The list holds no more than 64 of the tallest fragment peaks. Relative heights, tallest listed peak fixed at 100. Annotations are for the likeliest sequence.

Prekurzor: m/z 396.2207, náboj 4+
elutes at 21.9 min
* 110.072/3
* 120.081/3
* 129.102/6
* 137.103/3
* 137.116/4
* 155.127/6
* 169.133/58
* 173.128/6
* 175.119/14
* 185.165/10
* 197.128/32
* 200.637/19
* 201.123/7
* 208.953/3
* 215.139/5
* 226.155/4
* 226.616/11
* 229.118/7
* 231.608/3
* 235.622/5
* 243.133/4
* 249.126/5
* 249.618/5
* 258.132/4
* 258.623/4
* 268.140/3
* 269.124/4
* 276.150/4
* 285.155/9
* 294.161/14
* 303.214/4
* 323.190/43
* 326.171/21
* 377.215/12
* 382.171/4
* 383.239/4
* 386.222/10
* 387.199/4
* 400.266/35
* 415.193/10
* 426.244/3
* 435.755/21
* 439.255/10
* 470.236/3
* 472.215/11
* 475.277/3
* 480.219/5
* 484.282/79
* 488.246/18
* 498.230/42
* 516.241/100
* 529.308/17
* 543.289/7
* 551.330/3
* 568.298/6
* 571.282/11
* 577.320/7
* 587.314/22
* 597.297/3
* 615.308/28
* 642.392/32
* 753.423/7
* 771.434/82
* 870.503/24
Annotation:
m/z 169.13: int VP-CO
m/z 173.13: int TV-CO
m/z 175.12: y1
m/z 197.13: int VP
m/z 200.64: y3²⁺
m/z 201.12: int TV
m/z 215.14: int EL-CO
m/z 226.16: int PK
m/z 229.12: int VE
m/z 243.13: int EL
m/z 249.62: b4-H2O²⁺
m/z 258.62: b4²⁺
m/z 268.14: b2-H2O
m/z 269.12: b2-NH3
m/z 303.21: y2
m/z 323.19: y8³⁺
m/z 326.17: int PVE
m/z 377.22: y6-H2O²⁺
m/z 383.24: y3-NH3
m/z 386.22: y6²⁺
m/z 387.20: a3
m/z 400.27: y3
m/z 415.19: b3
m/z 435.76: y7²⁺
m/z 439.26: int PVEL
m/z 475.28: y8-H2O²⁺
m/z 484.28: y8²⁺
m/z 488.25: a4
m/z 498.23: b4-H2O
m/z 516.24: b4
m/z 529.31: y4
m/z 568.30: int PVELE
m/z 587.31: a5
m/z 597.30: b5-H2O
m/z 615.31: b5
m/z 642.39: y5
m/z 753.42: y6-H2O
m/z 771.43: y6
m/z 870.50: y7
Candidate sequences:
* ERETVPVELEPKR, probability 99%
Theoretical neutral mass: 1580.8522 Da
Precursor error: +0.9 ppm
Bond coverage: 10 of 12
Protein: OTU domain-containing protein 4 (OTUD4, Q01804)
Protein positions: 971-983
Species: Homo sapiens
Measured neutral mass: 1580.854 Da
Residues the ladder does not order: E1-E3

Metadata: Sample source (organism): Homo sapiens. Conditions of this sample: strain: A549; material: cells; treatment: TNF-alpha; extract: FLAG-TNF receptor complex pull-down, in-gel digestion; method: SILAC labelling; fraction: 2. Protease for the digest: trypsin. The spectra were recorded with HCD fragmentation.